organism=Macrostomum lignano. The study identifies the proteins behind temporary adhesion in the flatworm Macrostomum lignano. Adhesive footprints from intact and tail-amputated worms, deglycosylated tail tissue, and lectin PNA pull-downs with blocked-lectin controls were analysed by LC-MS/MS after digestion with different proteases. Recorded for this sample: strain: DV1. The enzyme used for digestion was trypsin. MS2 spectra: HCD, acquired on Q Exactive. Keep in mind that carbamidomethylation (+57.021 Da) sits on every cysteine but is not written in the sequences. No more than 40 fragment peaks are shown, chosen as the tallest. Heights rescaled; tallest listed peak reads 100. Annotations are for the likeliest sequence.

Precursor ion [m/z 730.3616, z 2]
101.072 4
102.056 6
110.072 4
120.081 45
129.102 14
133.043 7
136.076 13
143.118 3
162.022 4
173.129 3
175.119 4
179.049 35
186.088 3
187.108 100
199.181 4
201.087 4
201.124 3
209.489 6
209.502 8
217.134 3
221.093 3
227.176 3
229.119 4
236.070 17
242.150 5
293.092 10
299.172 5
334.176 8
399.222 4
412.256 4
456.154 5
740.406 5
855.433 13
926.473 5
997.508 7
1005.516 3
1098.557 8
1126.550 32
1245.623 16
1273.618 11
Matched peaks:
- y2, 187.108
- y3, 334.176
- b7, 740.406
- b8, 855.433
- b9, 926.473
- b10, 997.508
- b11, 1126.550
- b12, 1273.618
- a11, 1098.557
- a12, 1245.623
- int(AN), 186.088
- int(AE), 201.087
- int(ANI), 299.172
- imm(E), 102.056
- imm(F), 120.081
Ranked matches: {"AANIRVDDAAEFPA": 0.90}
Mods: none; Elemental formula: C63H98N18O22; Monoisotopic mass: 1458.7103 Da; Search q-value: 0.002; Cleavage: one end was not made by the enzyme; Order not shown by the fragments: A1-D7, P13-A14